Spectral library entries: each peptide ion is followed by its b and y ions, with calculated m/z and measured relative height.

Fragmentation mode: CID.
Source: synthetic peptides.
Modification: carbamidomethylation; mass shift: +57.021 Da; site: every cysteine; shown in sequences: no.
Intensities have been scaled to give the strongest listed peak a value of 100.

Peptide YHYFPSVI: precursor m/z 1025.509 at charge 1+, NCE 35
301.130 / 12 [b2]
318.202 / 1 [y3]
415.255 / 22 [y4]
464.193 / 59 [b3]
562.324 / 21 [y5]
611.261 / 63 [b4]
708.314 / 5 [b5]
725.387 / 10 [y6]
795.346 / 6 [b6]
862.446 / 5 [y7]
894.414 / 100 [b7]

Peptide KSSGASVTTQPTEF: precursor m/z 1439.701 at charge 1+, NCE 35
431.225 / 2 [b5]
493.229 / 13 [y4]
518.257 / 4 [b6]
617.325 / 24 [b7]
621.288 / 6 [y5]
718.373 / 15 [b8]
722.336 / 3 [y6]
819.421 / 23 [b9]
823.383 / 5 [y7]
922.452 / 2 [y8]
947.479 / 100 [b10]
1009.484 / 3 [y9]
1044.532 / 2 [b11]
1080.521 / 1 [y10]
1137.542 / 1 [y11]
1145.580 / 5 [b12]
1224.574 / 2 [y12]
1274.622 / 19 [b13]
1311.606 / 3 [y13]

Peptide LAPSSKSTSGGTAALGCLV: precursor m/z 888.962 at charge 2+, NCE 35
282.181 / 1 [b3]
369.213 / 1 [b4]
391.201 / 1 [y3]
430.230 / 1 [b9^2+]
448.222 / 2 [y4]
456.245 / 1 [b5]
487.251 / 1 [b11^2+]
561.307 / 4 [y5]
573.293 / 1 [b13^2+]
584.340 / 1 [b6]
608.812 / 1 [b14^2+]
632.344 / 3 [y6]
661.343 / 1 [y14^2+]
665.354 / 1 [b15^2+]
671.372 / 1 [b7]
693.865 / 1 [b16^2+]
703.381 / 2 [y7]
704.859 / 1 [y15^2+]
748.375 / 1 [y16^2+]
772.420 / 5 [b8]
773.880 / 3 [b17^2+]
796.901 / 100 [y17^2+]
804.428 / 1 [y8]
830.422 / 6 [b18^2+]
832.420 / 2 [y18^2+]
859.452 / 4 [b9]
861.450 / 3 [y9]
916.473 / 1 [b10]
918.471 / 3 [y10]
973.495 / 1 [b11]
1005.503 / 3 [y11]
1074.543 / 3 [b12]
1106.551 / 1 [y12]
1145.580 / 8 [b13]
1193.583 / 2 [y13]
1216.617 / 8 [b14]
1321.678 / 1 [y14]
1329.701 / 11 [b15]
1386.722 / 2 [b16]
1408.710 / 1 [y15]
1495.742 / 1 [y16]
1546.753 / 1 [b17]
1592.795 / 1 [y17]

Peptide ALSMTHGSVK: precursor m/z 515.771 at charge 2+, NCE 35
147.113 / 2 [y1]
185.128 / 9 [b2]
246.181 / 2 [y2]
264.150 / 1 [y5^2+]
272.160 / 9 [b3]
314.674 / 3 [y6^2+]
321.157 / 1 [b6^2+]
333.213 / 2 [y3]
380.195 / 3 [y7^2+]
390.235 / 9 [y4]
423.711 / 100 [y8^2+]
480.253 / 17 [y9^2+]
504.249 / 4 [b5]
527.294 / 11 [y5]
628.341 / 21 [y6]
641.308 / 5 [b6]
698.329 / 3 [b7]
759.382 / 16 [y7]
785.361 / 3 [b8]
846.414 / 67 [y8]
884.429 / 11 [b9]
959.498 / 1 [y9]

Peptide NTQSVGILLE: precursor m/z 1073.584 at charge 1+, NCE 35
344.156 / 2 [b3]
374.229 / 1 [y3]
431.188 / 1 [b4]
487.313 / 1 [y4]
530.257 / 5 [b5]
544.334 / 4 [y5]
587.278 / 4 [b6]
643.403 / 11 [y6]
700.362 / 34 [b7]
730.435 / 12 [y7]
813.446 / 56 [b8]
858.493 / 5 [y8]
926.531 / 100 [b9]
959.541 / 2 [y9]

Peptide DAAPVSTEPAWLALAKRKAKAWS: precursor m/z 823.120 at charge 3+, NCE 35
246.134 / 1 [y4^2+]
258.108 / 2 [b3]
292.129 / 1 [y2]
355.161 / 1 [b4]
363.166 / 1 [y3]
454.230 / 2 [b5]
491.261 / 1 [y4]
523.317 / 1 [y9^2+]
541.262 / 2 [b6]
562.298 / 4 [y5]
615.378 / 1 [y11^2+]
642.309 / 3 [b7]
690.393 / 2 [y6]
771.352 / 26 [b8]
811.433 / 6 [b16^2+]
846.494 / 1 [y7]
849.004 / 14 [y15^2+]
868.405 / 6 [b9]
889.483 / 1 [b17^2+]
913.525 / 11 [y16^2+]
939.442 / 1 [b10]
953.531 / 1 [b18^2+]
964.049 / 24 [y17^2+]
974.589 / 1 [y8]
1007.565 / 59 [y18^2+]
1045.626 / 1 [y9]
1057.099 / 12 [y19^2+]
1088.615 / 2 [b21^2+]
1105.626 / 100 [y20^2+]
1125.521 / 2 [b11]
1141.144 / 2 [y21^2+]
1158.711 / 1 [y10]
1176.663 / 1 [y22^2+]
1181.655 / 1 [b22^2+]
1229.748 / 1 [y11]
1238.605 / 1 [b12]
1342.832 / 1 [y12]
1493.763 / 1 [b15]
1777.960 / 1 [b17]

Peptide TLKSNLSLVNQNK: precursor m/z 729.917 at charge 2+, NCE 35
215.139 / 1 [b2]
261.156 / 4 [y2]
329.200 / 1 [b6^2+]
343.234 / 4 [b3]
358.208 / 1 [y6^2+]
389.214 / 3 [y3]
429.258 / 1 [b8^2+]
430.266 / 6 [b4]
458.267 / 1 [y8^2+]
503.257 / 33 [y4]
515.288 / 1 [y9^2+]
535.814 / 1 [b10^2+]
544.309 / 4 [b5]
558.804 / 1 [y10^2+]
602.326 / 17 [y5]
622.852 / 100 [y11^2+]
656.865 / 3 [b12^2+]
657.393 / 25 [b6]
679.394 / 6 [y12^2+]
715.410 / 18 [y6]
744.425 / 4 [b7]
802.442 / 45 [y7]
857.509 / 10 [b8]
915.526 / 12 [y8]
956.578 / 23 [b9]
1029.569 / 21 [y9]
1070.620 / 4 [b10]
1116.601 / 61 [y10]
1198.679 / 6 [b11]
1244.696 / 9 [y11]
1312.722 / 4 [b12]
1357.780 / 1 [y12]

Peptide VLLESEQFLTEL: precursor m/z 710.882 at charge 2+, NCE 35
213.160 / 4 [b2]
261.145 / 11 [y2]
326.244 / 7 [b3]
362.192 / 45 [y3]
455.286 / 15 [b4]
475.276 / 17 [y4]
542.318 / 4 [b5]
622.345 / 32 [y5]
671.361 / 17 [b6]
750.403 / 15 [y6]
799.420 / 29 [b7]
879.446 / 5 [y7]
946.488 / 30 [b8]
966.478 / 14 [y8]
1059.572 / 100 [b9]
1095.520 / 7 [y9]
1160.620 / 35 [b10]
1208.604 / 1 [y10]
1289.662 / 14 [b11]

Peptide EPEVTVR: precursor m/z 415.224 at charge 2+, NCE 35
175.119 / 24 [y1]
227.103 / 5 [b2]
274.187 / 30 [y2]
302.177 / 13 [y5^2+]
350.703 / 1 [y6^2+]
356.145 / 1 [b3]
375.235 / 100 [y3]
455.214 / 1 [b4]
474.303 / 12 [y4]
556.261 / 2 [b5]
603.346 / 7 [y5]
655.330 / 1 [b6]
700.399 / 1 [y6]